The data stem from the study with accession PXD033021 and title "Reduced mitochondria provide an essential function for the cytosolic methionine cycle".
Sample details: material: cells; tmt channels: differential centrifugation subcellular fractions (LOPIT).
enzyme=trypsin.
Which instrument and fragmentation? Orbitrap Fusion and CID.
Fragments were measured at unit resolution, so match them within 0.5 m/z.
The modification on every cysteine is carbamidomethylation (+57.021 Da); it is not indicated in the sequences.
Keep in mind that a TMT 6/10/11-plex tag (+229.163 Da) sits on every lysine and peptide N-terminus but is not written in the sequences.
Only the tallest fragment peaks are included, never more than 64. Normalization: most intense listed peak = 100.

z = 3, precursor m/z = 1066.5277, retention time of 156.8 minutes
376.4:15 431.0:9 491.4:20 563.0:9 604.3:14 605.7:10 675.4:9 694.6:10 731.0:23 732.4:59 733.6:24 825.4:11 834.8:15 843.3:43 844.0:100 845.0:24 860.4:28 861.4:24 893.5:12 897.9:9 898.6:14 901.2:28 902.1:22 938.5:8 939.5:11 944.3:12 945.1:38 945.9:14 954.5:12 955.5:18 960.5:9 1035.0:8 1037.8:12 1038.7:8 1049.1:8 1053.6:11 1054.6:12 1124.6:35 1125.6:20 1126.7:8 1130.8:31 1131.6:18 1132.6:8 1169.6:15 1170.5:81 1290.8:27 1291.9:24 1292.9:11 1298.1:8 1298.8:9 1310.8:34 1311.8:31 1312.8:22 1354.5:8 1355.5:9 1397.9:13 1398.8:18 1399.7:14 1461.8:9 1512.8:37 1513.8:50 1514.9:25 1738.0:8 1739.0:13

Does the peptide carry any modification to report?
No, none.

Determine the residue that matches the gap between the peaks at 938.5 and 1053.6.
With a residue mass of 115.0, aspartate (D) matches the gap of 115.1.

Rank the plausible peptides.
DTFTMLDAWSDPQGLCGNVQGALDK [confident]

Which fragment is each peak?
- y1, 376.4
- y6++, 431.0
- y2, 491.4
- y4, 675.4
- y12++, 731.0
- y5, 732.4
- y5 13C, 733.6
- b5, 825.4
- y14-H2O++, 834.8
- y14++, 843.3
- y15++, 901.2
- b6, 938.5
- b15++, 954.5
- y17++, 1037.8
- b7, 1053.6
- b8, 1124.6
- b8 13C, 1125.6
- y9, 1130.8
- y9 13C, 1131.6
- b19++, 1169.6
- y10, 1290.8
- y10 13C, 1291.9
- b9, 1310.8
- b9 13C, 1311.8
- b23++, 1354.5
- b10, 1397.9
- b11, 1512.8
- b13, 1738.0

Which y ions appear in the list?
y1, y2, y4, y5, y6, y9, y10, y12, y14, y15 and y17.

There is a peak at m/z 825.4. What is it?
The peak at m/z 825.4 is the ion b5, which here means the first 5 residues (DTFTM), charge 1+.

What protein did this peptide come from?
Uncharacterized protein (PAPYR_804, A0ABQ8UXD9), residues 172 to 196.